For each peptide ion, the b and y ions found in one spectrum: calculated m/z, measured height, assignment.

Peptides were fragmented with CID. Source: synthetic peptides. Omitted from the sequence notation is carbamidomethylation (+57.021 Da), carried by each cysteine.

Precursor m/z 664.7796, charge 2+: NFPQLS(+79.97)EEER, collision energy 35
262.119	80	b2
304.162	30	y2
359.171	20	b3
365.126	20	y5 2+
421.668	20	y6 2+
433.204	30	y3
485.698	330	y7 2+
487.230	20	b4
534.224	999	y8 2+
562.247	50	y4
600.314	90	b5
607.758	190	y9 2+
729.245	70	y5
842.329	40	y6
970.388	20	y7
1025.398	20	b8
1067.441	300	y8
1154.440	10	b9

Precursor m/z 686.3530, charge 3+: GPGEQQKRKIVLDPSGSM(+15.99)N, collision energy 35
280.096	30	y2
367.128	20	y3
424.150	20	y4
505.281	20	b9 2+
561.823	50	b10 2+
588.800	10	y11 2+
608.234	430	y6
611.357	90	b11 2+
666.851	10	y12 2+
667.899	200	b12 2+
723.261	40	y7
725.358	999	b7
773.939	30	b14 2+
817.455	130	b15 2+
836.345	20	y8
845.965	280	b16 2+
858.957	40	y15 2+
881.459	30	b8
889.481	370	b17 2+
935.414	10	y9
951.989	30	y17 2+
962.999	579	b18 2+
1449.817	10	b13

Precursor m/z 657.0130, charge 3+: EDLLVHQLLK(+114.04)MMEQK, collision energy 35
245.077	70	b2
275.171	220	y2
333.651	20	y5 2+
358.161	90	b3
404.214	170	y3
418.219	10	b7 2+
454.720	509	y6 2+
471.245	40	b4
474.761	50	b8 2+
511.262	340	y7 2+
531.303	50	b9 2+
535.254	569	y4
567.804	100	y8 2+
570.313	80	b5
631.833	360	y9 2+
666.295	819	y5
700.363	999	y10 2+
707.372	40	b6
717.892	120	b11 2+
749.897	569	y11 2+
783.413	130	b12 2+
806.439	569	y12 2+
835.431	50	b7
847.934	130	b13 2+
862.981	280	y13 2+
908.433	509	y6
911.963	260	b14 2+
920.495	70	y14 2+
948.515	130	b8
1021.517	130	y7
1061.599	260	b9
1134.601	20	y8
1262.660	10	y9

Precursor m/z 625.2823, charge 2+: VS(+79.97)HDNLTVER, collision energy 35
267.074	10	b2
304.162	90	y2
317.105	20	b5 2+
373.647	20	b6 2+
403.230	60	y3
423.719	10	y7 2+
424.171	40	b7 2+
473.705	10	b8 2+
492.249	999	y8 2+
504.278	290	y4
519.160	40	b4
538.226	50	b9 2+
575.748	390	y9 2+
617.362	400	y5
731.405	250	y6
846.432	230	y7
847.335	70	b7
946.403	70	b8
1075.446	60	b9

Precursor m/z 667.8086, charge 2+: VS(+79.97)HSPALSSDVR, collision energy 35
267.074	20	b2
274.187	999	y2
330.131	110	b6 2+
338.685	20	y6 2+
374.203	10	y7 2+
389.214	40	y3
404.133	40	b3
422.730	30	y8 2+
430.189	130	b8 2+
466.246	50	y9 2+
473.705	30	b9 2+
476.246	90	y4
491.165	60	b4
531.219	20	b10 2+
534.775	529	y10 2+
563.278	180	y5
580.753	50	b11 2+
588.218	30	b5
659.255	719	b6
676.362	60	y6
747.400	40	y7
772.339	90	b7
844.452	460	y8
859.371	20	b8
931.484	260	y9
946.403	60	b9
1061.430	260	b10
1068.543	10	y10
1160.498	50	b11

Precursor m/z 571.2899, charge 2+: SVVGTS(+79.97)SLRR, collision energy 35
175.119	130	y1
187.108	70	b2
286.176	30	b3
331.220	120	y2
343.198	40	b4
349.671	10	y5 2+
400.195	90	y6 2+
428.705	949	y7 2+
444.304	90	y3
478.240	999	y8 2+
484.234	200	b9 2+
527.774	200	y9 2+
531.336	809	y4
611.244	20	b6
698.335	190	y5
799.382	110	y6
811.360	40	b8
856.404	170	y7
955.472	100	y8
967.461	160	b9

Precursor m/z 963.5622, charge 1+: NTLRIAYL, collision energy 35
295.165	60	y2
329.182	80	b3
366.202	30	y3
485.283	689	b4
598.367	170	b5
635.388	260	y5
669.404	390	b6
748.472	300	y6
832.468	999	b7
849.519	150	y7

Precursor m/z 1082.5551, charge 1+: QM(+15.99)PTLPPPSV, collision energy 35
399.224	110	y4
496.277	999	y5
587.286	80	b5
609.361	20	y6
684.339	20	b6
807.461	140	y8
965.476	20	b9

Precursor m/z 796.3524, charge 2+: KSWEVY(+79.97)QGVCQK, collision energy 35
275.171	60	y2
402.214	60	b3
435.202	450	y3
529.721	20	b8 2+
531.256	130	b4
534.270	100	y4
591.292	480	y5
595.749	20	y9 2+
630.325	350	b5
659.270	10	b10 2+
688.789	200	y10 2+
719.350	240	y6
723.300	80	b11 2+
732.305	100	y11 2+
873.354	180	b6
962.380	999	y7
1001.413	200	b7
1058.434	90	b8
1061.449	719	y8
1157.503	529	b9
1190.491	60	y9
1317.533	180	b10
1376.570	340	y10
1445.592	210	b11
1463.603	350	y11

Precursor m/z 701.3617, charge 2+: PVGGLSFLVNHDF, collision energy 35
254.150	34	b3
281.113	23	y2
311.171	34	b4
418.172	45	y3
424.255	91	b5
446.222	23	y7 2+
489.738	11	y8 2+
511.287	114	b6
532.215	170	y4
546.280	125	y9 2+
561.309	148	b11 2+
574.790	79	y10 2+
603.301	45	y11 2+
618.822	999	b12 2+
631.283	159	y5
652.835	102	y12 2+
658.356	148	b7
744.367	136	y6
771.440	102	b8
870.508	136	b9
891.436	136	y7
978.468	329	y8
984.551	68	b10
1091.552	45	y9
1121.610	34	b11
1148.573	79	y10
1205.595	352	y11
1236.637	34	b12
1304.663	23	y12

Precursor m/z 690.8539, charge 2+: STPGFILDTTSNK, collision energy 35
449.235	10	y4
490.230	20	b5
550.283	20	y5
596.814	999	y11 2+
603.314	20	b6
665.310	50	y6
716.398	10	b7
778.394	80	y7
891.478	80	y8
1038.547	20	y9
1095.568	10	y10
1192.621	70	y11

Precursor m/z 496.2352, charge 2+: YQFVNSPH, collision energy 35
156.077	10	y1
253.130	20	y2
292.129	420	b2
340.162	40	y3
350.674	10	y6 2+
414.704	30	y7 2+
439.198	90	b3
454.204	110	y4
538.266	50	b4
553.273	170	y5
652.309	50	b5
700.341	999	y6

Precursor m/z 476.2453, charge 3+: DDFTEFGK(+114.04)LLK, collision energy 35
147.113	10	y1
231.061	120	b2
260.197	30	y2
308.213	20	y4 2+
336.724	40	y5 2+
373.281	40	y3
378.130	30	b3
410.258	90	y6 2+
525.303	210	y8 2+
584.269	20	b9 2+
598.837	999	y9 2+
608.220	20	b5
615.419	10	y4
656.351	70	y10 2+
672.440	20	y5
819.509	20	y6